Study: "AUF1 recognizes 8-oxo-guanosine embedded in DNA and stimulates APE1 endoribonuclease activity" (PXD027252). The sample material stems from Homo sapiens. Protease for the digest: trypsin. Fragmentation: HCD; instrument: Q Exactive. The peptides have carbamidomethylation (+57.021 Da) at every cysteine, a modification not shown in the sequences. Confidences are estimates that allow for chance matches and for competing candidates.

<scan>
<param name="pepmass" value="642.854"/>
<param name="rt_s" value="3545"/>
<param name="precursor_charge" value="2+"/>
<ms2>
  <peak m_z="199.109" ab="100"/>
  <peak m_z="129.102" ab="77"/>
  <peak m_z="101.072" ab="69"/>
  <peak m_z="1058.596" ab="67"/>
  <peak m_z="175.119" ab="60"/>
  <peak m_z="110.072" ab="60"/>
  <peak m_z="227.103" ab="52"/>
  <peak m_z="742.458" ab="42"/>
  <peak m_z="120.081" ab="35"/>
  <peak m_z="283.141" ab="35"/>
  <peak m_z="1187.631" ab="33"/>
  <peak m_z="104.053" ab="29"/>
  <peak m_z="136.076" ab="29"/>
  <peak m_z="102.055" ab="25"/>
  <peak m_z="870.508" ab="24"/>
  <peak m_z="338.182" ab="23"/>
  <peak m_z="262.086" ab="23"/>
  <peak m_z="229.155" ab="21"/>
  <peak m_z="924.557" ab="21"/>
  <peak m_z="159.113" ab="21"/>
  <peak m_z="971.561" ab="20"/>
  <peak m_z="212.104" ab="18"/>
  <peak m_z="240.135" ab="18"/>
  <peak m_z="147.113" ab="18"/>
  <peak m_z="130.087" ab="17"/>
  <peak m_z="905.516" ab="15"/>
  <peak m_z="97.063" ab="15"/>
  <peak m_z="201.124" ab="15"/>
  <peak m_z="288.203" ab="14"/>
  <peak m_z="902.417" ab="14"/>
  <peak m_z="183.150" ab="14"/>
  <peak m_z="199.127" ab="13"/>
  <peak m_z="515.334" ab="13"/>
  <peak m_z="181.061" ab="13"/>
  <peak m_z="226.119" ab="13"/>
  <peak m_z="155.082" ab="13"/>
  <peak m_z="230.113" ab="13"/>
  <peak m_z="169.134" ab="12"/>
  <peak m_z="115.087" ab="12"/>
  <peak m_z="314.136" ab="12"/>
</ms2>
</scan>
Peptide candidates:
1) PESTQVQNILR: confident, 99%
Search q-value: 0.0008; From protein: Geranylgeranyl pyrophosphate synthase (GGPS1, O95749); Residues: 225-235; Taxon: Homo sapiens; Neutral mass: 1283.693 Da; Order taken from the database: V6-Q7, N8-I9
Interpreted peaks: 101.07 [Q immonium], 102.06 [E immonium], 175.12 [y1], 199.11 [a2], 227.10 [b2], 288.20 [y2], 314.14 [b3], 515.33 [y4], 742.46 [y6], 870.51 [y7], 971.56 [y8], 1058.60 [y9], 1187.63 [y10]